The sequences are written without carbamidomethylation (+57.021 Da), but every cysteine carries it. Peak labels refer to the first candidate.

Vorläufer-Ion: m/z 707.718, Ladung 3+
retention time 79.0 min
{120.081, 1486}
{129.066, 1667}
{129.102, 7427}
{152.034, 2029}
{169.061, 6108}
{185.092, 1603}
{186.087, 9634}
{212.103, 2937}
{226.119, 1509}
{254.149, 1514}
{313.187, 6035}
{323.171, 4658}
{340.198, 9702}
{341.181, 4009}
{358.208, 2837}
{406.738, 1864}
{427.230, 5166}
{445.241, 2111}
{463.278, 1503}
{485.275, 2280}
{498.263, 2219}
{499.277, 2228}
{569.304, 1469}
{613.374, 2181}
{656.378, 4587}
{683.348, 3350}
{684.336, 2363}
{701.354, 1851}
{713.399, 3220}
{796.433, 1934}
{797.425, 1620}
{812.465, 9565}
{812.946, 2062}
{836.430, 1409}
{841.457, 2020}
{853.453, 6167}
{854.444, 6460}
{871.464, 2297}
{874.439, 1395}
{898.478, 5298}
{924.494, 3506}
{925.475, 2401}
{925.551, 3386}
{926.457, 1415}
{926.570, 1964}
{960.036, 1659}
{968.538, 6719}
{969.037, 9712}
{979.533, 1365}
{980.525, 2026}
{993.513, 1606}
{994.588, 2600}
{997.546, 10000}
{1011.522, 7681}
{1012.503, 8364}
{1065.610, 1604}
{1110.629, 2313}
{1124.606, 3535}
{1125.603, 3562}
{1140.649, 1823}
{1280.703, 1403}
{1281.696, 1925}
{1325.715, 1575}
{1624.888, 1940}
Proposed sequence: no confident match
Measured neutral mass: 2120.132 Da

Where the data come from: Organism of origin: Homo sapiens. The peptides come from proteins digested with trypsin. Run on Orbitrap Fusion Lumos.